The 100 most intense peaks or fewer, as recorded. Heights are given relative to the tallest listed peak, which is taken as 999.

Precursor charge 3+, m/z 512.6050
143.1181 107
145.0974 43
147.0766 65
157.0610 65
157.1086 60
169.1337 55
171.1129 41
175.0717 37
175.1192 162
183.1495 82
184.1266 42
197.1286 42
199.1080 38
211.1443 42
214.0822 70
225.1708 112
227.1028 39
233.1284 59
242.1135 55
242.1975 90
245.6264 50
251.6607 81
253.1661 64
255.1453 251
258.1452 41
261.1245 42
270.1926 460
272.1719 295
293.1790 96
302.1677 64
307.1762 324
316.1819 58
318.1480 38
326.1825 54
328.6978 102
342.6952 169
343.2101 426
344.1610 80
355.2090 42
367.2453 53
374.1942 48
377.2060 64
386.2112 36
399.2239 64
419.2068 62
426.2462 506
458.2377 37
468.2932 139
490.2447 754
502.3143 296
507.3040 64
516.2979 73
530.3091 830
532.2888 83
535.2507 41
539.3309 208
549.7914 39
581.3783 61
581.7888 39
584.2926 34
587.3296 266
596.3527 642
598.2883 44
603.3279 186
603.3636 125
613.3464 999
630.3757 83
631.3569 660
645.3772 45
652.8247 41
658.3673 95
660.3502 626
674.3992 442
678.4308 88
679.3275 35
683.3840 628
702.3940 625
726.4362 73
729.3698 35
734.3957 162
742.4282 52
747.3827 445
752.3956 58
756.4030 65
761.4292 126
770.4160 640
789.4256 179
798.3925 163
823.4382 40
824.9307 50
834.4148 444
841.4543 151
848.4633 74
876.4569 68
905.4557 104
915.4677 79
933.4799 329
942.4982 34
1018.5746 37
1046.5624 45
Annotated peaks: 175.1192 -> y1; 272.1719 -> y2; 343.2101 -> y3; 490.2447 -> y4; 245.6264 -> y4^2+; 603.3279 -> y5; 302.1677 -> y5^2+; 660.3502 -> y6; 747.3827 -> y7; 374.1942 -> y7^2+; 834.4148 -> y8; 905.4557 -> y9; 270.1926 -> b2; 367.2453 -> b3; 184.1266 -> b3^2+; 530.3091 -> b4; 631.3569 -> b5; 316.1819 -> b5^2+; 702.3940 -> b6; 789.4256 -> b7; 876.4569 -> b8; 933.4799 -> b9; 1046.5624 -> b10; 157.1086 -> y1-H2O; 255.1453 -> y2-NH3; 326.1825 -> y3-NH3; 426.2462 -> y4-CH4SO; 539.3309 -> y5-CH4SO; 596.3527 -> y6-CH4SO; 683.3840 -> y7-CH4SO; 729.3698 -> y7-H2O; 770.4160 -> y8-CH4SO; 841.4543 -> y9-CH4SO; 942.4982 -> y10-CH4SO; 253.1661 -> b2-NH3; 613.3464 -> b5-H2O; 307.1762 -> b5-H2O^2+; 342.6952 -> b6-H2O^2+; 386.2112 -> b7-H2O^2+; 915.4677 -> b9-H2O; 458.2377 -> b9-H2O^2+; 242.1975 -> a2; 502.3143 -> a4; 603.3636 -> a5; 674.3992 -> a6; 761.4292 -> a7; 848.4633 -> a8; 1018.5746 -> a10; 143.1181 -> internal GL-CO; 147.0766 -> internal SS-CO; 157.0610 -> internal SS-H2O; 171.1129 -> internal GL; 175.0717 -> internal SS; 183.1495 -> internal LP-CO; 211.1443 -> internal LP; 233.1284 -> internal PY-CO; 258.1452 -> internal SGL; 261.1245 -> internal PY; 318.1480 -> internal GLM[+15.9949]
Putative peptide: RLPYTASSGLM[+15.9949]APR, probability 0.99
PTMs: oxidation on M11
Chemical formula: C66H110N20O20S
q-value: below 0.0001
Species: Mus musculus

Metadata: Keep in mind that nobody digested this sample with a protease before measuring it. Analysis was carried out on Q Exactive.